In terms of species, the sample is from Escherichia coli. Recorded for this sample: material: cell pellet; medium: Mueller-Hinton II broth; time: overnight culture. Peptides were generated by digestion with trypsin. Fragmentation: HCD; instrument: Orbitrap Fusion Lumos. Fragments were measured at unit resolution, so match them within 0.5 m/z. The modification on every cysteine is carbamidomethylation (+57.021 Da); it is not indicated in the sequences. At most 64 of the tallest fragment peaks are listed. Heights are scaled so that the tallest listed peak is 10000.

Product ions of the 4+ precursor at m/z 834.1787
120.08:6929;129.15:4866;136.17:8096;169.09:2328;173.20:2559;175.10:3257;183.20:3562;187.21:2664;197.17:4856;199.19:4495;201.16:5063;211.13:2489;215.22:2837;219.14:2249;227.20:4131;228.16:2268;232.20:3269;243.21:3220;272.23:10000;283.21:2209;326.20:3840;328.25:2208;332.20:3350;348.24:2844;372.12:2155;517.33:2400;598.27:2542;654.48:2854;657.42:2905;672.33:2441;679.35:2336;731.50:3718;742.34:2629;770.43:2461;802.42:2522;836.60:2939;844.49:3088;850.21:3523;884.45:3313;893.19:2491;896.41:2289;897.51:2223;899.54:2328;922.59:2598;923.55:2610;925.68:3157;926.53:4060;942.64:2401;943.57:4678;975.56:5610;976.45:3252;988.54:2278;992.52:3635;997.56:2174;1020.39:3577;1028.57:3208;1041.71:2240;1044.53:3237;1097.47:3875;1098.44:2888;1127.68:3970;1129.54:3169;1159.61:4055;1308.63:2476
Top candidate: LLTSPVLYNGNLVVGDSEGYLHW(kyn)INVEDGR (confidence 40%)
Precursor neutral mass: 3332.686 Da
Matched peaks:
y1 +R	175.10
y2 +G	232.20
y7	802.42
y8 +W(kyn)	992.52
y9 +H	1129.54
y17++	975.56
b2 +LL	227.20
b3 +T	328.25
y2-NH3	215.22
y6-NH3	672.33
b10-NH3	1041.71
a2	199.19
imm Y	136.17